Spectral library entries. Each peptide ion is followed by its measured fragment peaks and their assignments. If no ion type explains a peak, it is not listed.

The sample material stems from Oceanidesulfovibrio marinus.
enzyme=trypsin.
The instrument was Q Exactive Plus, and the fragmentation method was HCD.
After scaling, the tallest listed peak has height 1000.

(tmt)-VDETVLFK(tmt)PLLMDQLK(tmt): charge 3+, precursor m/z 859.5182
104.053 <65> = M immonium, 120.081 <106> = F immonium, 201.123 <120> = internal TV, 230.170 <844> = tag ion, 296.196 <357> = internal TVL-H2O, 301.244 <86> = a1, 314.206 <145> = internal TVL, 329.238 <217> = b1, 376.275 <764> = y1, 444.265 <416> = b2,
489.359 <147> = y2, 573.308 <122> = b3, 617.417 <456> = y3, 674.356 <97> = b4, 695.921 <1000> = b8++, 732.444 <117> = y4, 745.432 <100> = a5, 772.487 <101> = y9++, 773.426 <163> = b5, 800.991 <166> = b10++,
846.024 <139> = y10++, 853.508 <69> = parent-H2O+++, 853.846 <149> = parent-NH3+++, 857.531 <203> = b11++, 863.485 <169> = y5, 886.508 <190> = b6, 902.563 <138> = y11++, 976.573 <99> = y6, 980.566 <325> = b13++, 981.066 <426> = b13++ isotope,
1033.578 <81> = b7, 1067.139 <179> = y14++, 1124.650 <114> = y15++, 1186.708 <467> = y8
Confidence: 99%